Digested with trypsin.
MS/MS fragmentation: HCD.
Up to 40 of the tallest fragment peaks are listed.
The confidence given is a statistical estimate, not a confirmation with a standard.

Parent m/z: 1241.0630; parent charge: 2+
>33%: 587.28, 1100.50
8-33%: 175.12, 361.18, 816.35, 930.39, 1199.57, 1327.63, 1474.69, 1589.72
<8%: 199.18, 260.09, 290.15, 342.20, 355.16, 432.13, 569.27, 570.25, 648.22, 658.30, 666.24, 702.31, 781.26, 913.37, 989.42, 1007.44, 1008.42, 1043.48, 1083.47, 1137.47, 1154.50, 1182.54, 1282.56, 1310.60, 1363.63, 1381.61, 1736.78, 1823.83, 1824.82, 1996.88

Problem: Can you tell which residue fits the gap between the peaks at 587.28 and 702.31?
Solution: Gap of 115.03 observed, consistent with residue mass 115.03 for aspartate (D).

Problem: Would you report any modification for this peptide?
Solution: No, nothing to report.

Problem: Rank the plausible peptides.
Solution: LLDGSGDSFDFQVGINNDPEADR
Estimated confidence: confident

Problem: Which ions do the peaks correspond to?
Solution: 175.12 (y(1)), 199.18 (a(2)), 260.09 (int DGS), 290.15 (y(2)), 342.20 (b(3)), 361.18 (y(3)), 569.27 (y(5)-H2O), 570.25 (y(5)-NH3), 587.28 (y(5)), 658.30 (b(7)), 702.31 (y(6)), 816.35 (y(7)), 913.37 (y(8)-NH3), 930.39 (y(8)), 989.42 (b(10)-H2O), 1007.44 (b(10)), 1043.48 (y(9)), 1083.47 (y(10)-NH3), 1100.50 (y(10)), 1154.50 (b(11)), 1182.54 (y(11)-NH3), 1199.57 (y(11)), 1282.56 (b(12)), 1310.60 (y(12)-NH3), 1327.63 (y(12)), 1363.63 (b(13)-H2O), 1381.61 (b(13)), 1474.69 (y(13)), 1589.72 (y(14)), 1736.78 (y(15)), 1823.83 (y(16)), 1824.82 (y(16)+i)

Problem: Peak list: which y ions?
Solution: y1, y2, y3, y5, y6, y7, y8, y9, y10, y11, y12, y13, y14, y15 and y16.

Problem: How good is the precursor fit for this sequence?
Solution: With a calculated m/z of 1241.0619, the error comes to +0.9 ppm.

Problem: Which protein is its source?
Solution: Flagellin (B9G79_15385, A0A1Z3NBM8, Bdellovibrio bacteriovorus), residues 137 to 159; it is shared, with other genes numbering 1.